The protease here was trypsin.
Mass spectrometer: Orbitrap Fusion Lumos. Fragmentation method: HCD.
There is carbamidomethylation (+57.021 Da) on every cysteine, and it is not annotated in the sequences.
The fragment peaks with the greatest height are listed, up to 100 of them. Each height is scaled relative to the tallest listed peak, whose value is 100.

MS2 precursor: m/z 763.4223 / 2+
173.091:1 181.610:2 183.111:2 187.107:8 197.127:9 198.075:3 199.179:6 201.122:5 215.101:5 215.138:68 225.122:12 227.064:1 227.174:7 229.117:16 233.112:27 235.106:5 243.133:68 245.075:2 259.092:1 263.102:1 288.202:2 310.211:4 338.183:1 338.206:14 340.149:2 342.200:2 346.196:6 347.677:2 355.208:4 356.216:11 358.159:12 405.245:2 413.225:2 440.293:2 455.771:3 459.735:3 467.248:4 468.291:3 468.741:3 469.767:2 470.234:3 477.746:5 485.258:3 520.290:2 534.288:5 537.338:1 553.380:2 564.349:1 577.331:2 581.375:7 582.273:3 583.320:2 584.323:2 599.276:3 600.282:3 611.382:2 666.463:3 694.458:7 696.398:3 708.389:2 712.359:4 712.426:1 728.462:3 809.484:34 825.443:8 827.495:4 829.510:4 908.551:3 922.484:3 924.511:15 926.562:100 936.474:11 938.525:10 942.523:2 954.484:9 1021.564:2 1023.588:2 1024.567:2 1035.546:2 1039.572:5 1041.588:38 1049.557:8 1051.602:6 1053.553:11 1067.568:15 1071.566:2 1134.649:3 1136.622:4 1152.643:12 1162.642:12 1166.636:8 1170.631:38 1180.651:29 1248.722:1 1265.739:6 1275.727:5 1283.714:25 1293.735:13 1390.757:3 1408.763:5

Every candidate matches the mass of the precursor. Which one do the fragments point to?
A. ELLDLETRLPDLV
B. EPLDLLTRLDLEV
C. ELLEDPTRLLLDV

Option C.

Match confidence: 0.99
Peak annotations: internal-LL-CO (199.179), internal-LD-CO (201.122), y2-H2O (215.101), a2 (215.138), b2-H2O (225.122), internal-ED-H2O (227.064), internal-LL (227.174), internal-LD (229.117), y2 (233.112), b2 (243.133), internal-ED (245.075), b3-H2O (338.206), internal-LED-H2O (340.149), internal-LLD (342.200), y3 (346.196), internal-PTR (355.208), b3 (356.216), internal-LED (358.159), b4-H2O (467.248), internal-PTRL (468.291), b8-H2O^2 (468.741), internal-DPTR (470.234), b8^2 (477.746), b4 (485.258), b9^2 (534.288), internal-PTRLL (581.375), b5-H2O (582.273), b5 (600.282), internal-PTRLLL (694.458), y6 (728.462), y7 (829.510), y8-H2O (908.551), y8 (926.562), b8-H2O (936.474), b8 (954.484), y9-H2O (1023.588), y9-NH3 (1024.567), a9 (1039.572), y9 (1041.588), b9-H2O (1049.557), b9 (1067.568), b10-H2O (1162.642), y10 (1170.631), b10 (1180.651), a11 (1265.739), b11-H2O (1275.727), y11 (1283.714), b11 (1293.735), b12-H2O (1390.757), b12 (1408.763)